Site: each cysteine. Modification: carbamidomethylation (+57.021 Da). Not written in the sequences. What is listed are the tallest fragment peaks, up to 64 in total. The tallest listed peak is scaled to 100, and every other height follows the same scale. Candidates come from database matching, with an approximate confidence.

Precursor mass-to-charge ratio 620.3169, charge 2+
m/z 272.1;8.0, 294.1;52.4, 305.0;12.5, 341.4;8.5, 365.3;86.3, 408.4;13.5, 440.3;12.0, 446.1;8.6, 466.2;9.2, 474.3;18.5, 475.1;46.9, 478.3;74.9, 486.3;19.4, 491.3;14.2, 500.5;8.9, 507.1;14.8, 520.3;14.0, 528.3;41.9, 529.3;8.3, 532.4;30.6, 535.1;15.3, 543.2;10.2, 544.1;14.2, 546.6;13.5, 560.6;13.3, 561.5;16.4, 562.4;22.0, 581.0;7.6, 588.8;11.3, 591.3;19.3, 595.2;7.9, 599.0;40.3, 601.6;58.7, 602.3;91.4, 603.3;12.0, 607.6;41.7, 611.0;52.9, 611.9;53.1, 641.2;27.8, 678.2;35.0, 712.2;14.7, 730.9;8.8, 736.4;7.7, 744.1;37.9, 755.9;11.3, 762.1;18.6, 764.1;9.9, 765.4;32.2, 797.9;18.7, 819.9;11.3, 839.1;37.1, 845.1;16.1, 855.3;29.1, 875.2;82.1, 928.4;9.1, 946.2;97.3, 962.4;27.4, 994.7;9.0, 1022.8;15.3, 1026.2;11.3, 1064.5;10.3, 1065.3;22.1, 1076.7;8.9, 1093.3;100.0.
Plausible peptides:
1. (pyro)-QESFSSILAFK [firm]
Chemical formula: C58H86N12O18 | Precursor mass error: +0.8 ppm | Explained intensity: 31% | Bonds covered: 6 of 10 | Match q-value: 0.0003 | Precursor neutral mass: 1238.619 Da | Residues whose order the peaks leave open: Q1-F4, F10-K11
Fragment matches: y3 365.3, b8 875.2, y4 478.3, precursor-H2O++ 611.0, y2 294.1, b4 475.1, y6 678.2, y7 765.4, y5 591.3, b7 762.1, b5-H2O 544.1, b9-H2O 928.4

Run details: The sample derives from Mus musculus. Sample details: run type: fraction series; material: testis; extract: phosphopeptides, SCX-IMAC enrichment; fraction: 7. Proteins were digested with trypsin. Note that the data were acquired on LTQ Orbitrap with CID fragmentation. Expect fragment mass errors of up to 0.5 m/z.